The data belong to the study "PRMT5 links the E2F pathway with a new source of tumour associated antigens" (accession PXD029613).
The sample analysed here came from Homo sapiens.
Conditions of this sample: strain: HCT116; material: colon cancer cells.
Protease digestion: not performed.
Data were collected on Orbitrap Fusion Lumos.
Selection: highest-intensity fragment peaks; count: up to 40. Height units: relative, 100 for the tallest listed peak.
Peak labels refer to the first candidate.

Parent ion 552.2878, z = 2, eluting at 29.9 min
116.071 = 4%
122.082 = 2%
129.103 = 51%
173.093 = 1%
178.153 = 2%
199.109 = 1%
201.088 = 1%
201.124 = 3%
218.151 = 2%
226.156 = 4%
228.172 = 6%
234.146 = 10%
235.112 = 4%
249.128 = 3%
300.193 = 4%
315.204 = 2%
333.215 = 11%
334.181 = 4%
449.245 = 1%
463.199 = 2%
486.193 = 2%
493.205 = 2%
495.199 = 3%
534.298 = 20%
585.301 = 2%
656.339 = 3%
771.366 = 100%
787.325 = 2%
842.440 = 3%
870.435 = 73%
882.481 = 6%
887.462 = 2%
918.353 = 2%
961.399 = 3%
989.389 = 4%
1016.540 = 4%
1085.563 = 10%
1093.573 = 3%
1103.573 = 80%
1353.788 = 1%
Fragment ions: y2 +KS (234.146), y3 +V (333.215), b2 +AE (201.088), b5 +RDL (585.301), b6 +A (656.339), b7 +D (771.366), b8 +V (870.435), y3-H2O (315.204), a2 (173.093), a8 (842.440), precursor (1103.573), VK internal (228.172)
Likeliest peptide: AERDLADVKS
Confidence in the match: 99%
Alternatives: nothing close
Elemental formula: C45H78N14O18
Calculated mass: 1102.5619 Da
Precursor mass error: -0.7 ppm
Bonds covered: 5 of 9
Source protein: Transcription factor 7-like 2 (TCF7L2, Q9NQB0)
Order not shown by the fragments: A1-E2, R3-L5, K9-S10